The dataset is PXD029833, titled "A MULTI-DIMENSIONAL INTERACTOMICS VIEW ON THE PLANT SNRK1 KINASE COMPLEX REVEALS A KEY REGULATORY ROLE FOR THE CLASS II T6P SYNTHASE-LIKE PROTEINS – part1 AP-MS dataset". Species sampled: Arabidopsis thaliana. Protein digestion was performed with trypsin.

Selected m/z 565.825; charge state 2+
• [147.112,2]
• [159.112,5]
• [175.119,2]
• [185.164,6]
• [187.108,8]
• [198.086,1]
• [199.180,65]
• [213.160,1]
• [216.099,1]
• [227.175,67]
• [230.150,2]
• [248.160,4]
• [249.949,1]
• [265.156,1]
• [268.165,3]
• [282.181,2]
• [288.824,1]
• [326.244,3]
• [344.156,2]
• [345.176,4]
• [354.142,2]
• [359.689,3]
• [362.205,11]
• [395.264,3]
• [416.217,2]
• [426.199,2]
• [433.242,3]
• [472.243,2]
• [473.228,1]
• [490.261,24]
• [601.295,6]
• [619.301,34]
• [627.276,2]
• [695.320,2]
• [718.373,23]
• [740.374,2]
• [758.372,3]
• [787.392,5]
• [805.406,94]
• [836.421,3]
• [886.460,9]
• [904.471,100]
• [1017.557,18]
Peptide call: ILVSVEGANTK
Probability: 99%
Could also be: nothing close
Chemical formula: C49H87N13O17
Calculated monoisotopic mass: 1129.6343 Da
Bond coverage: 10 of 10
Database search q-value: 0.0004
Neutral mass: 1129.635 Da
Order not shown by the fragments: none
What each peak is: 147.112: y(1) | 159.112: internal VS-CO | 185.164: internal LV-CO | 187.108: internal VS | 198.086: internal NT-H2O | 199.180: a(2) | 213.160: internal LV | 216.099: internal NT | 227.175: b(2) | 230.150: y(2)-H2O | 248.160: y(2) | 326.244: b(3) | 344.156: internal GANT | 345.176: y(3)-NH3 | 359.689: y(7)^2 | 362.205: y(3) | 395.264: b(4)-H2O | 416.217: y(4)-NH3 | 433.242: y(4) | 490.261: y(5) | 601.295: y(6)-H2O | 619.301: y(6) | 718.373: y(7) | 787.392: y(8)-H2O | 805.406: y(8) | 886.460: y(9)-H2O | 904.471: y(9) | 1017.557: y(10)